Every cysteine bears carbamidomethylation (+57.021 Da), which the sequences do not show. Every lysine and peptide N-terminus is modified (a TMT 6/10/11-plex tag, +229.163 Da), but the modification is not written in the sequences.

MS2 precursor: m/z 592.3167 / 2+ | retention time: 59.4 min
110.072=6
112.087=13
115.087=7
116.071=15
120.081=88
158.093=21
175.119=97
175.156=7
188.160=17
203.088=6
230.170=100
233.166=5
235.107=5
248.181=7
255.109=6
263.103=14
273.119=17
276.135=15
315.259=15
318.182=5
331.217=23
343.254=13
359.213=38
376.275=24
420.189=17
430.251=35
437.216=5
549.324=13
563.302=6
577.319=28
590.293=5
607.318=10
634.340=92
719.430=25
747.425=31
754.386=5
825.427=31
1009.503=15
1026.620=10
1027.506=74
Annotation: y1 +R = 175.119, y3 +FD = 437.216, y5 +GL = 607.318, y6 +F = 754.386, y7 +A = 825.427, b1 +E = 359.213, b2 +A = 430.251, b3 +F = 577.319, b4 +G = 634.340, b5 +L = 747.425, y1-NH3 = 158.093, y2-NH3 = 273.119, y3-NH3 = 420.189, y5-NH3 = 590.293, a1 = 331.217, a3 = 549.324, a5 = 719.430, int FD-CO = 235.107, int FD = 263.103, int AFG = 276.135, int FGL = 318.182, immonium R-NH3 = 112.087, immonium F = 120.081, whole tag = 230.170
Hits:
#1 EAFGLFDR (confidence 0.99)
Modifications: only the fixed ones | Molecular formula: C52[13C]4H83N12[15N]O15 | Share of listed intensity explained: 76% | Protein match: Fast skeletal muscle myosin light polypeptide 3 (mylz3, Q9I8U7) | Protein's organism: Danio rerio

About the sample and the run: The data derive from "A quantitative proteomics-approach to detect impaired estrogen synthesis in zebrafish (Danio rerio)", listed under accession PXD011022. Biological source: Danio rerio. The sample: material: liver; time: 21 days exposure. Peptides were produced with trypsin as the protease. The experiment used Q Exactive as its mass spectrometer.